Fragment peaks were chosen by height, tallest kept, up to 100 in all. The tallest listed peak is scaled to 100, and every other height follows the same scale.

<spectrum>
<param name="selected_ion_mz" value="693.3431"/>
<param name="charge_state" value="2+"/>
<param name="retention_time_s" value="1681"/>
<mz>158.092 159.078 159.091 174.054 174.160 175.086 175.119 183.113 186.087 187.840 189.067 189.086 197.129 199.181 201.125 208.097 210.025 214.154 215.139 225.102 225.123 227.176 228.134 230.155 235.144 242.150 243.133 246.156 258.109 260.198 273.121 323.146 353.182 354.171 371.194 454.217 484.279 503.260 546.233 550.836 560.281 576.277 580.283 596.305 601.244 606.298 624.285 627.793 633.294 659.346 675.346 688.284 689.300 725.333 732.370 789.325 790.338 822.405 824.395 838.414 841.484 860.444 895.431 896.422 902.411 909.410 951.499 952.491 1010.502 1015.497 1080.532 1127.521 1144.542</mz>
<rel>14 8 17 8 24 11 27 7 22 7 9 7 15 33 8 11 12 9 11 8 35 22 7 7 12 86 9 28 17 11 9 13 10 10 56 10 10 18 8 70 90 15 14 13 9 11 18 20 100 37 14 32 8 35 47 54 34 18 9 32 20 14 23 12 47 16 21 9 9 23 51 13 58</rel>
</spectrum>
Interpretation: LQELLTSM[Oxidation]C[Carbamidomethyl]FK
Confidence in the match: high
Modifications: oxidation on M8 and carbamidomethylation on C9
Calculated mass: 1384.6731 Da
Precursor mass error: -1.0 ppm
Explained intensity: 36%
Bonds covered: 7 of 10
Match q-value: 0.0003
Measured neutral mass: 1384.672 Da
Stretches of unproven order: L1-Q2, C9-K11
Fragment ions: a2 = 214.154 | b2-NH3 = 225.123 | b2 = 242.150 | b3-H2O = 353.182 | b3-NH3 = 354.171 | b3 = 371.194 | y3 = 454.217 | b4 = 484.279 | y4 = 601.244 | y5-CH4SO = 624.285 | y10-H2O 2+ = 627.793 | y5 = 688.284 | y6-CH4SO = 725.333 | y6 = 789.325 | y7-CH4SO = 838.414 | y7 = 902.411 | y8-CH4SO = 951.499 | y8 = 1015.497 | y9-NH3 = 1127.521 | y9 = 1144.542

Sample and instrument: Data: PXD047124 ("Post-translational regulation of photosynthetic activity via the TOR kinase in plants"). Species of origin: Nicotiana benthamiana. Recorded for this sample: material: leaf; treatment: biotin labelling; time: 30 min; extract: streptavidin enrichment of biotinylated proteins. Protease: trypsin. Recorded with HCD fragmentation (instrument: Q Exactive).